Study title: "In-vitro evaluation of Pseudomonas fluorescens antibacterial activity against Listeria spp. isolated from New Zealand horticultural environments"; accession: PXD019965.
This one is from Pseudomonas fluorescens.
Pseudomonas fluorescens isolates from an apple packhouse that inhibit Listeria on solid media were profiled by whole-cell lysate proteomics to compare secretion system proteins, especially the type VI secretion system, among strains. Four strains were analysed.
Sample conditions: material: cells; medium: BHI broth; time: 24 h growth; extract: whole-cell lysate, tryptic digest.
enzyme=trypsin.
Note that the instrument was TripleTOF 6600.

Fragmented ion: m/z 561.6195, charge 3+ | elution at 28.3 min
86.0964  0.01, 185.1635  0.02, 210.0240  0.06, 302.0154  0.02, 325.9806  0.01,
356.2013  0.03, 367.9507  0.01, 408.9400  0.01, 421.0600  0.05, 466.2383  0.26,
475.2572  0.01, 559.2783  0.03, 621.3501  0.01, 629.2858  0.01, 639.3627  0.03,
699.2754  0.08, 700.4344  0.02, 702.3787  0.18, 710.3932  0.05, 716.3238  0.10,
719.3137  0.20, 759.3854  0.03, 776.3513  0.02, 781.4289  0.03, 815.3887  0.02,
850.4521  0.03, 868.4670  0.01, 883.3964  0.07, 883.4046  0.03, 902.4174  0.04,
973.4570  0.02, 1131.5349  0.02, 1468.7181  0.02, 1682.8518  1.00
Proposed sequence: RAQPVSAASVSSEHEK (confidence 99%)
Formula: C69H115N23O26 | Monoisotopic mass: 1681.8384 Da | Error: -1.0 ppm | Share of listed intensity explained: 55% | Backbone bonds with an ion: 8 of 15
Marked peaks: 629.2858: y5, 716.3238: y6, 815.3887: y7, 902.4174: y8, 973.4570: y9, 1131.5349: y11, 356.2013: b3, 639.3627: b6, 710.3932: b7, 781.4289: b8, 868.4670: b9, 621.3501: b6-H2O, 850.4521: b9-H2O, 475.2572: b10-H2O++, 1682.8518: precursor